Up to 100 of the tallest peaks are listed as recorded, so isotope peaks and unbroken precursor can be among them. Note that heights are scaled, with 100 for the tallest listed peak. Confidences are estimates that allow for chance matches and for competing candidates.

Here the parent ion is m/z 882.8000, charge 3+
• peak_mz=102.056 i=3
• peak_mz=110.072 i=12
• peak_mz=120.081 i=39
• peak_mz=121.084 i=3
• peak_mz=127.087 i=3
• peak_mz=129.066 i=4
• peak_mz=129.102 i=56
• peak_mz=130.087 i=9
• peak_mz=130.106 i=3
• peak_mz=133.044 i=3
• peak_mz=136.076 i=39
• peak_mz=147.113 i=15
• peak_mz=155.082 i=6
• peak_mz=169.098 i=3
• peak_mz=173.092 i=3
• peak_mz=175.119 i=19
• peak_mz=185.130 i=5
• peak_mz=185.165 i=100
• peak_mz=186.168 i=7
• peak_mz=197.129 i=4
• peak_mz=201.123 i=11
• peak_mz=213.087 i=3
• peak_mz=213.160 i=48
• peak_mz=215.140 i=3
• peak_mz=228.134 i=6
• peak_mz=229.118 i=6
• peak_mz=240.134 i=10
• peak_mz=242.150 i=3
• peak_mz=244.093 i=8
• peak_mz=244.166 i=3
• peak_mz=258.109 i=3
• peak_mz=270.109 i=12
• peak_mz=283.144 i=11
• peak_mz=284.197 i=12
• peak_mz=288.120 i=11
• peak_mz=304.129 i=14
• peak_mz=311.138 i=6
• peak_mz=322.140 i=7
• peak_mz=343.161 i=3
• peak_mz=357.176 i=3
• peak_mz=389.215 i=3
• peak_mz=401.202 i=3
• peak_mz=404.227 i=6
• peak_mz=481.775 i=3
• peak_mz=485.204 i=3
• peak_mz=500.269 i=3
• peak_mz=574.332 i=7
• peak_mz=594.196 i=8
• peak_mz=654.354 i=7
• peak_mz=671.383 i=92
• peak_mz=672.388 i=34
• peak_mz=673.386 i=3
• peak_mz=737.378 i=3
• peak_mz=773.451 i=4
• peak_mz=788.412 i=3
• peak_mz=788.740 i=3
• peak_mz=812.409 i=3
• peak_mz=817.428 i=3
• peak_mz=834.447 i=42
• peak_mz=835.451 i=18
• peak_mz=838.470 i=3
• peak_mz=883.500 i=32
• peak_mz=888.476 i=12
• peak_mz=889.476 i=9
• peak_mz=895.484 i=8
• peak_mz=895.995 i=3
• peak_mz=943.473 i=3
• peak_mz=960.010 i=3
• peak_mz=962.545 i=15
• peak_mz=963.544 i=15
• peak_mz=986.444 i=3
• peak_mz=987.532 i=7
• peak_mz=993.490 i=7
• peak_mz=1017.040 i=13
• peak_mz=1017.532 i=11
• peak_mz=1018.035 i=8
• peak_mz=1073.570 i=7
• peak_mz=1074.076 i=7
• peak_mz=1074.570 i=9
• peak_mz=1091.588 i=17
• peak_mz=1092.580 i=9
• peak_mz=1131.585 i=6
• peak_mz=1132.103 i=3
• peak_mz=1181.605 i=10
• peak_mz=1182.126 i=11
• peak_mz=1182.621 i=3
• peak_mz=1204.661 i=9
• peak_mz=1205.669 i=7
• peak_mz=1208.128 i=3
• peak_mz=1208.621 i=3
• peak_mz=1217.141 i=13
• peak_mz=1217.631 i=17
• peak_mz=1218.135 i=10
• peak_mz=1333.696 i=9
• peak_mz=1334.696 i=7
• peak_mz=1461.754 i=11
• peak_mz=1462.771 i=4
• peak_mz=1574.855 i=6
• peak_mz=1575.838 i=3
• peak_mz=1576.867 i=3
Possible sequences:
1. VIATDINESKLQELEKYPGIQTR via the M+1 peak: highly likely
PTMs: none
Monoisotopic mass: 2644.4072 Da
Intensity explained: 64%
Backbone bonds with an ion: 18 of 22
Protein match: Dehydrogenase/reductase SDR family member 6 (BDH2, Q9BUT1)
Ions assigned: 102.056 is Imm-E, 127.087 is internal PG-CO, 136.076 is Imm-Y, 155.082 is internal PG, 173.092 is internal AT, 175.119 is y1, 185.130 is internal IA, 185.165 is a2, 186.168 is a2 iso1, 201.123 is internal DI-CO, 213.160 is b2, 228.134 is internal IN, 229.118 is internal DI, 242.150 is internal LQ, 244.093 is internal NE, 258.109 is internal QE, 270.109 is internal ATD-H2O, 284.197 is b3, 288.120 is internal ATD, 343.161 is internal DIN, 357.176 is internal INE, 401.202 is internal IATD, 404.227 is y3, 481.775 is y8++, 500.269 is b5, 574.332 is y5, 654.354 is y6-NH3, 671.383 is y6, 672.388 is y6 iso1, 673.386 is y6 iso2, 817.428 is y7-NH3, 834.447 is y7, 835.451 is y7 iso1, 895.484 is y15++, 943.473 is b9, 960.010 is y16++, 962.545 is y8, 963.544 is y8 iso1, 1017.040 is y17++, 1073.570 is y18++, 1074.076 is y18++ iso1, 1074.570 is y18++ iso2, 1091.588 is y9, 1181.605 is y20++, 1204.661 is y10, 1205.669 is y10 iso1, 1208.128 is y21-H2O++, 1208.621 is y21-H2O++ iso1, 1217.141 is y21++, 1333.696 is y11, 1334.696 is y11 iso1, 1461.754 is y12, 1574.855 is y13

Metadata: The biological source of the sample is Homo sapiens. Sample details: material: peripheral blood mononuclear cells; treatment: untreated control; extract: cytoplasmic proteins; method: LC-MS/MS, Q Exactive. Proteolytic enzyme: trypsin. The peptide ions were fragmented by HCD.